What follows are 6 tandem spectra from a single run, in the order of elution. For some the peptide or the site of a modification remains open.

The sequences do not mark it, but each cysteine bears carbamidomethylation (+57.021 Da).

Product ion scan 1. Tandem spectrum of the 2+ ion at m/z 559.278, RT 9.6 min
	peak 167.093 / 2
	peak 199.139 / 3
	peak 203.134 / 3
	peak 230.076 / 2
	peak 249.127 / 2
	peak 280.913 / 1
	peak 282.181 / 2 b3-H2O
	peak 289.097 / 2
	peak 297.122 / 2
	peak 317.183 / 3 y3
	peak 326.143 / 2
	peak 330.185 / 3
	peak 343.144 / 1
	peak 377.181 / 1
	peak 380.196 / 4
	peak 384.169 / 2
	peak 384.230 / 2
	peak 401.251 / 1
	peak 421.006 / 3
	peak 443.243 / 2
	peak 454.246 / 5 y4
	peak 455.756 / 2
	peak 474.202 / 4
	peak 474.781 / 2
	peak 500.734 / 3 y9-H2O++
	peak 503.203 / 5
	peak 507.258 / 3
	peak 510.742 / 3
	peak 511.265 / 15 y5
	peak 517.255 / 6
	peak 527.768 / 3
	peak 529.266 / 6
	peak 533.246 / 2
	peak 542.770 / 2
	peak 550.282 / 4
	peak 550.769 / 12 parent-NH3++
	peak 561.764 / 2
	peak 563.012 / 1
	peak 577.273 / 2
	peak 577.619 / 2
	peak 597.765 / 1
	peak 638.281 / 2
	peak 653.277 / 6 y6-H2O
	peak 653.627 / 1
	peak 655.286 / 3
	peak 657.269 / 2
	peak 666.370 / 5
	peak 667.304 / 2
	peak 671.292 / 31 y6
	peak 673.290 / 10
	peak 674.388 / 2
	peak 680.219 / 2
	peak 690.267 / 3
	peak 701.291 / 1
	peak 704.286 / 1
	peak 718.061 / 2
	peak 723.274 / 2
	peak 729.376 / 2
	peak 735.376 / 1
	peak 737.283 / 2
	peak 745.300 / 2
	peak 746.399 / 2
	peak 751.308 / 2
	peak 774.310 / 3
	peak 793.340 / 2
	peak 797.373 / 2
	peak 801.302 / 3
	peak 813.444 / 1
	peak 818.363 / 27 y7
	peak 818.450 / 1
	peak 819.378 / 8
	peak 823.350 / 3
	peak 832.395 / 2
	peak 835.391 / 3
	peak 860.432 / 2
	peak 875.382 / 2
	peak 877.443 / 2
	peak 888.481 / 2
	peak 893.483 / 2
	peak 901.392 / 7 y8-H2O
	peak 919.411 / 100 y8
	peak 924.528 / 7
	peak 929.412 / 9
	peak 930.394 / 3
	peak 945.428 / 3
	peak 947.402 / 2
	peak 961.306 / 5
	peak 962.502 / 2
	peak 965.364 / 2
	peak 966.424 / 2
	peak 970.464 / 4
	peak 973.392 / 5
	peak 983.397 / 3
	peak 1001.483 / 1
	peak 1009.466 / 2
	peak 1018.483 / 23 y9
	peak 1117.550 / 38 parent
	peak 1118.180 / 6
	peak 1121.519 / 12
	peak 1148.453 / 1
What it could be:
- VVTFCGHT(-h2o)SK - 35%
- VVTFCGHTS(-h2o)K - 25%
Same sequence; the site is what is uncertain.

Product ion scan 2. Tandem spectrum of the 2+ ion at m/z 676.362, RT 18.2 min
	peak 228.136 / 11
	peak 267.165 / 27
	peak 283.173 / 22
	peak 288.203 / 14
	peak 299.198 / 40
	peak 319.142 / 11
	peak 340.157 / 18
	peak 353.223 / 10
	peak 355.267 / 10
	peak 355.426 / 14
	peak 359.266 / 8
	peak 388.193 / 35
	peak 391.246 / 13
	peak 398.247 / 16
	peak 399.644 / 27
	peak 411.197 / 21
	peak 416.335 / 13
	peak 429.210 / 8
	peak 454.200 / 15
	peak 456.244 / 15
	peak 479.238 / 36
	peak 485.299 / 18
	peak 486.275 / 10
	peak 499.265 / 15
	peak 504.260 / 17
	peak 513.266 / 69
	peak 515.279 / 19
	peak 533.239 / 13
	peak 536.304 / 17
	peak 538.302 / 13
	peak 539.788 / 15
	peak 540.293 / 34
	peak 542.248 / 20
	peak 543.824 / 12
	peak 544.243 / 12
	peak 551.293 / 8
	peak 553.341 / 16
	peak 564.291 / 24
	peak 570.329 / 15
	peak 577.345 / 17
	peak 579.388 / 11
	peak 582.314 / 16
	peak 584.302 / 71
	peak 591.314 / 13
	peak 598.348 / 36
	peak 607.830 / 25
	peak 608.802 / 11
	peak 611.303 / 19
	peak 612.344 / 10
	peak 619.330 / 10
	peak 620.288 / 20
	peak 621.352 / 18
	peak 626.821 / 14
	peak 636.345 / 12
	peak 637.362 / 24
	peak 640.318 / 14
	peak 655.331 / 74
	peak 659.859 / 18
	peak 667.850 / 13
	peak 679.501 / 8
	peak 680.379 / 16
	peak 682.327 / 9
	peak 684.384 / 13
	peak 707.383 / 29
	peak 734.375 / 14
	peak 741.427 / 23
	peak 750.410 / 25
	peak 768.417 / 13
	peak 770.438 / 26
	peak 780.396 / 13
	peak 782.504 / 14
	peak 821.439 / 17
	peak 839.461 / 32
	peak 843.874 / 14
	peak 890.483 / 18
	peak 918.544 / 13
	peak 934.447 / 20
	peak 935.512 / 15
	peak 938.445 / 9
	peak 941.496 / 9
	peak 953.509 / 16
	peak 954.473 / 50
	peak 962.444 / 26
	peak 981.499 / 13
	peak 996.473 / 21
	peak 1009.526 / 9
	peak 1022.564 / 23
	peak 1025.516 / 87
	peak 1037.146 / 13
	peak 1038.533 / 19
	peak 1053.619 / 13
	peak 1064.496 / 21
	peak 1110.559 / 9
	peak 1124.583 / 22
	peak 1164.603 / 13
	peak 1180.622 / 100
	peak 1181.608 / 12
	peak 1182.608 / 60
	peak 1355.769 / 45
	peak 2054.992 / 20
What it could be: no confident match

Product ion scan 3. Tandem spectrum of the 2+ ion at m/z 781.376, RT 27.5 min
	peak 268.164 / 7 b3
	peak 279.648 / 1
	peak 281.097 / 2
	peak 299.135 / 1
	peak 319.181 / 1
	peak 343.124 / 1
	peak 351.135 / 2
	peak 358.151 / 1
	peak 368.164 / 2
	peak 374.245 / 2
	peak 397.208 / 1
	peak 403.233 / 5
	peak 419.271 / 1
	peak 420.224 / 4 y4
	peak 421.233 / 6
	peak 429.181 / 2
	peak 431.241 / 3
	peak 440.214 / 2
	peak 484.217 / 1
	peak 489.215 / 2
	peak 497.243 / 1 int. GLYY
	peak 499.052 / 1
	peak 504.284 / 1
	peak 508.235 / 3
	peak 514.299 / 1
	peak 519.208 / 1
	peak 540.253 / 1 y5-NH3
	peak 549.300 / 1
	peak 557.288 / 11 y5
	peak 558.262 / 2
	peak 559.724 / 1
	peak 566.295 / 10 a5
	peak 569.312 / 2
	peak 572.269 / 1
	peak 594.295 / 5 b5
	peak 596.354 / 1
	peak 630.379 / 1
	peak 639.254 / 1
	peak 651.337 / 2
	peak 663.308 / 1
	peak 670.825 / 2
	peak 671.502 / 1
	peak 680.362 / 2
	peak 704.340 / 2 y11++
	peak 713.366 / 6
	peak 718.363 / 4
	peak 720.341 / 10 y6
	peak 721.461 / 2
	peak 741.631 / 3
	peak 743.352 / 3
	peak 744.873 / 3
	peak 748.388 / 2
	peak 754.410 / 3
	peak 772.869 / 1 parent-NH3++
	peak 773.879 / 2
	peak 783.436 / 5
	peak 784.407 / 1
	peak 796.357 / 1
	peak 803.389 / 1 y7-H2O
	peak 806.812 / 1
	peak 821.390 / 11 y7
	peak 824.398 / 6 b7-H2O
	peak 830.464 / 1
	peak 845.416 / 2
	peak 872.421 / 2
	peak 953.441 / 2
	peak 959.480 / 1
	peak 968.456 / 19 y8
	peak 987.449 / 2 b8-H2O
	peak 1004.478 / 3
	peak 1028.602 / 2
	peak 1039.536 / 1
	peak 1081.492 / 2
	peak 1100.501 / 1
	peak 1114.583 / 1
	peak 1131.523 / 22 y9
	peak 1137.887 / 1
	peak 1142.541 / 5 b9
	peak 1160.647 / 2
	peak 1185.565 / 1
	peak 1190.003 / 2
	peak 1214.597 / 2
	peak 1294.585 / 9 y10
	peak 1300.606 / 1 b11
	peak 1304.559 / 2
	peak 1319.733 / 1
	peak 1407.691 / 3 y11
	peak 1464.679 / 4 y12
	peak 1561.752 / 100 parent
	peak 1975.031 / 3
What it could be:
- PGLYYFTYHASSR - 99%
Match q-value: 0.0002; Source protein: Complement C1q subcomponent subunit B (C1QB, P02746)

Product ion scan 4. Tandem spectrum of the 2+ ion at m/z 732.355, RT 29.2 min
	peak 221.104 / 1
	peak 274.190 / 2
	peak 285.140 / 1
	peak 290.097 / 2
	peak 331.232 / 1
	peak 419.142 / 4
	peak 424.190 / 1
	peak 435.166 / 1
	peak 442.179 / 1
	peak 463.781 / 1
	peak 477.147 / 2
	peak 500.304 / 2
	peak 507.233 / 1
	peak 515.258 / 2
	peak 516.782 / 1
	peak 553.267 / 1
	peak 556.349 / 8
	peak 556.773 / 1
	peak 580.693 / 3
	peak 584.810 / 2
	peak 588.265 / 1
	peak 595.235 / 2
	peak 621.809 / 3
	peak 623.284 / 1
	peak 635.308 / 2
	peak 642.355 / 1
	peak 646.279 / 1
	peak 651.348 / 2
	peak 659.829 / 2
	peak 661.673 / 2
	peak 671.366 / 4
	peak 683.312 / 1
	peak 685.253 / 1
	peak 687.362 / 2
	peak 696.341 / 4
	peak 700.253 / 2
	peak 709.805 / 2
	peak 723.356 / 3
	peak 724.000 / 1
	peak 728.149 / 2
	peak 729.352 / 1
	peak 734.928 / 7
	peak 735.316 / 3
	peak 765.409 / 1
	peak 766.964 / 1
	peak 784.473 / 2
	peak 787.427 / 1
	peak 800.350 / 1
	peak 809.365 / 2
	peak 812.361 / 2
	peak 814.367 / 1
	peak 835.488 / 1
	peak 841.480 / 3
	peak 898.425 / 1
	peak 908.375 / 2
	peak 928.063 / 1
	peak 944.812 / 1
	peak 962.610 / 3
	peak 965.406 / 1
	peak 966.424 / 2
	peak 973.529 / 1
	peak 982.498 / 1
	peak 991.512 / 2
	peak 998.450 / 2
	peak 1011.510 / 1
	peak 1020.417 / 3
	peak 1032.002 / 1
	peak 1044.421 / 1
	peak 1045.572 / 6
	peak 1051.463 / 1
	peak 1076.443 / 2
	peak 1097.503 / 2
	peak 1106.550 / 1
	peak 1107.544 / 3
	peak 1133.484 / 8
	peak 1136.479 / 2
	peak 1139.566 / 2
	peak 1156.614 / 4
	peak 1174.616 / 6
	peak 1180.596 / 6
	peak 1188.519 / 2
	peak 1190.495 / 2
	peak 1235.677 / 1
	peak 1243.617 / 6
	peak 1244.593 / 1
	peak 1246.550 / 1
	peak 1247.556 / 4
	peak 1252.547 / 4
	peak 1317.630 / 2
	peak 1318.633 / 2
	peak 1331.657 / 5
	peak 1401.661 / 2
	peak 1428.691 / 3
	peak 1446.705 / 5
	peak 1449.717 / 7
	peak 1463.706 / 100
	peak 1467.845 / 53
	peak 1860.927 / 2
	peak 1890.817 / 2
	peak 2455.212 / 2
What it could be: unassigned

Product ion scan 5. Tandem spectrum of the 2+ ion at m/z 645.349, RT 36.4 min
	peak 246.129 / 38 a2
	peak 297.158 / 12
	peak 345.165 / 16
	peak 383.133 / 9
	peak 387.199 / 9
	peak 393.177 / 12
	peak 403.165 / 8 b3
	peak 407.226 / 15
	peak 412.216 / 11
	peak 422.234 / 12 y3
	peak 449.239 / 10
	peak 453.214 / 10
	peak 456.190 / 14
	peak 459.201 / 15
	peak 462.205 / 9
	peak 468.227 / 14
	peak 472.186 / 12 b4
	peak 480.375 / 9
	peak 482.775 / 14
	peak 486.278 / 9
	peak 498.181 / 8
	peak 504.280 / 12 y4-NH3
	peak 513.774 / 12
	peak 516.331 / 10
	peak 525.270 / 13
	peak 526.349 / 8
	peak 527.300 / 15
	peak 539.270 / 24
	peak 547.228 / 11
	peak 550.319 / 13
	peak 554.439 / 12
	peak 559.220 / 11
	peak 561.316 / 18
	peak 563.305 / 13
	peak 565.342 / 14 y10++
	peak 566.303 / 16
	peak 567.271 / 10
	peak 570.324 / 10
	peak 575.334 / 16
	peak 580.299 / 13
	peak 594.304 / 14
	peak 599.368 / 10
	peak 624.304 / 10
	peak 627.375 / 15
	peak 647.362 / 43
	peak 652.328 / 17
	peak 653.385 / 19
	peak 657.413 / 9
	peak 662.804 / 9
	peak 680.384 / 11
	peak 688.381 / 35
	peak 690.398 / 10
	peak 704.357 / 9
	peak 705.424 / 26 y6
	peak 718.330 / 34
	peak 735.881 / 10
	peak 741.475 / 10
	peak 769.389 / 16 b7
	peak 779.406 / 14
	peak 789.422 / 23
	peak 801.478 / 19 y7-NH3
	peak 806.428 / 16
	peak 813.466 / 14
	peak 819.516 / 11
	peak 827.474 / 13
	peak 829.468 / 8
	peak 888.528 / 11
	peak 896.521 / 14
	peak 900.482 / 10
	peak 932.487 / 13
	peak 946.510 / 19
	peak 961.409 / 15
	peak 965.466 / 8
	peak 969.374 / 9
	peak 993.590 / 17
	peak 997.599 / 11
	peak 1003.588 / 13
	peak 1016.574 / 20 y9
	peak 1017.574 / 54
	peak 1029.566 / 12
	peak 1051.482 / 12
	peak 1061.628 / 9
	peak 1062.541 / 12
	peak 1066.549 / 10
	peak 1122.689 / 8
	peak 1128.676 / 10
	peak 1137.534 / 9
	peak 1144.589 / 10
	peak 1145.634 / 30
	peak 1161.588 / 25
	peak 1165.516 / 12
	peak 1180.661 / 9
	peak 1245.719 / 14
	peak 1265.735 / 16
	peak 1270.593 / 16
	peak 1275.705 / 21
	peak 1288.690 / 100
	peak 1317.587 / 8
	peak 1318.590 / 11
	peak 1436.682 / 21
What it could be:
- CIES(-h2o)LIAVFQK - 35%

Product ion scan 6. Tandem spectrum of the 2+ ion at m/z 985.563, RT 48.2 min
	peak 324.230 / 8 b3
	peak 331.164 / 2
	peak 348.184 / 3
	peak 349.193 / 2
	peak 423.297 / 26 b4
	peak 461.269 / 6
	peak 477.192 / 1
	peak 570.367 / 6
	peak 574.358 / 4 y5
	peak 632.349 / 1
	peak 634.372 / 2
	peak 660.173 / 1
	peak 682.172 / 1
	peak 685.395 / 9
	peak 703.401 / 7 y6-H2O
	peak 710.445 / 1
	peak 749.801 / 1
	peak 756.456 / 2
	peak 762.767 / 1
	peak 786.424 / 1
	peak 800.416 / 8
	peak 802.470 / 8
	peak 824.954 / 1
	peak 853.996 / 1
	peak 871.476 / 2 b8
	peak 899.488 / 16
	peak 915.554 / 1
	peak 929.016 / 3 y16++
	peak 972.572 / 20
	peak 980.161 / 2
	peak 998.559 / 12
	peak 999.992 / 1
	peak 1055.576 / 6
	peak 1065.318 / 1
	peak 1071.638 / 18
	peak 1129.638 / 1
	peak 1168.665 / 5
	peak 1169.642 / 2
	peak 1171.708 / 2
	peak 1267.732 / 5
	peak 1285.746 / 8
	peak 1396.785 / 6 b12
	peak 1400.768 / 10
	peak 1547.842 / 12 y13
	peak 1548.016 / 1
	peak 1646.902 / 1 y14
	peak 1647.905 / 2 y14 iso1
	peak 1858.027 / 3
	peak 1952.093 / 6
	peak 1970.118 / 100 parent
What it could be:
- IPIVTSPYQIHFTKTPK - 40%

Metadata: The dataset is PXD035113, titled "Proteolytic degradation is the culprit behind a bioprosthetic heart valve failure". Organism: Homo sapiens. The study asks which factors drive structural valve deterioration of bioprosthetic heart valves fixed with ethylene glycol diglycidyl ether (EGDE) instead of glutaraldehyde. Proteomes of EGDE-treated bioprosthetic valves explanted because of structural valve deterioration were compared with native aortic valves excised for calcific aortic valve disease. Protease for the digest: trypsin. Which instrument? maXis.